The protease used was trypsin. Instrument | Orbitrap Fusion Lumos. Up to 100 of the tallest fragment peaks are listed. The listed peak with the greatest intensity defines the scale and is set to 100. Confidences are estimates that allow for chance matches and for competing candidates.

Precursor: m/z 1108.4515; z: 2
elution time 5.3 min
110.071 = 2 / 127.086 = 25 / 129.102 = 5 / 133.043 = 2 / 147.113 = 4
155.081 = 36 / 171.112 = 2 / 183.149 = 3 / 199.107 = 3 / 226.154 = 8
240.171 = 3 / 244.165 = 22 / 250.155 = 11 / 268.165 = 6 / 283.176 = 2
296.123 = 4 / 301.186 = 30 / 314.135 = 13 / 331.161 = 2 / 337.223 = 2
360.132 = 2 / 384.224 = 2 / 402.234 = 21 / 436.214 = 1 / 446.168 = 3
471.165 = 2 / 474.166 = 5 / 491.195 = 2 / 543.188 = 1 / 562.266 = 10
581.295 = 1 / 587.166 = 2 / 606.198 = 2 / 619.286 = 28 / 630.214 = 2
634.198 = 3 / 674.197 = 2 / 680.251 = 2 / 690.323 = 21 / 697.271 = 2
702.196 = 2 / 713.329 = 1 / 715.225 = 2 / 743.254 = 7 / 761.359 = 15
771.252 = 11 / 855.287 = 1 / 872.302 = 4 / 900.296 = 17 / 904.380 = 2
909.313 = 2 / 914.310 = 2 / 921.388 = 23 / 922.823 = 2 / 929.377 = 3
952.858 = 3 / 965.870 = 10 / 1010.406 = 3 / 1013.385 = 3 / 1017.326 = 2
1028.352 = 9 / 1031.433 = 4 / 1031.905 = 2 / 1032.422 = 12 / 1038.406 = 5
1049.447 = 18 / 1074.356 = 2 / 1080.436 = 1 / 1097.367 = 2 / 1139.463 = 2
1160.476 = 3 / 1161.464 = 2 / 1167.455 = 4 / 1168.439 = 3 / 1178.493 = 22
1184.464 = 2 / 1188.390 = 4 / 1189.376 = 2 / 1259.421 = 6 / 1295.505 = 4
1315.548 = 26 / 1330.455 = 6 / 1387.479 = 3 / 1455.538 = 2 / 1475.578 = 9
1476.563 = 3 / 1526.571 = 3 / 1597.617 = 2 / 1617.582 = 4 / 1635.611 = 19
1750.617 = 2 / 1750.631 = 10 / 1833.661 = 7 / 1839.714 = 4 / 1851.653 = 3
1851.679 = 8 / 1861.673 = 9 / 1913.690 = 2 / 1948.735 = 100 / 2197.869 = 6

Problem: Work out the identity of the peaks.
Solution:
- y17, 1948.735
- b2, 155.081
- y3, 301.186
- y6, 619.286
- y12, 1315.548
- a2, 127.086
- y9, 921.388
- y11, 1178.493
- y2, 244.165
- y4, 402.234
- y7, 690.323
- y14, 1635.611
- y10, 1049.447
- y8, 761.359
- internal PTD, 314.135
- y10-NH3, 1032.422
- b3-H2O, 250.155
- internal PTDC(cam)C(cam)H, 771.252
- y15, 1750.631
- y17-H2O++, 965.870
- y5, 562.266
- y13, 1475.578
- y2-H2O, 226.154
- y16, 1851.679
- y16-H2O, 1833.661
- b3, 268.165
- y1-H2O, 129.102
- b9, 1038.406
- internal PTDC(cam), 474.166
- b10, 1167.455
- internal PTD-H2O, 296.123
- b11, 1295.505
- y1, 147.113
- b13, 1526.571
- a3, 240.171
- y11-H2O, 1160.476
- internal PT, 199.107
- internal PTDC(cam)C(cam), 634.198
- internal C(cam)C(cam)HE, 587.166
- internal PT-CO, 171.112
- y4-H2O, 384.224
- imm. C(cam), 133.043
- imm. H, 110.071
- b14, 1597.617
- y3-H2O, 283.176
- b12, 1455.538
- internal QC(cam)A, 360.132
- y11-NH3, 1161.464
- a10, 1139.463
- b6, 581.295

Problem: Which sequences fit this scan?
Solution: GPLPTDC(cam)C(cam)HEQC(cam)AAGC(cam)TGPK, 99%

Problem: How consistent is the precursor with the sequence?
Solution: Error in ppm: -1.4 (calculated m/z 1108.4530).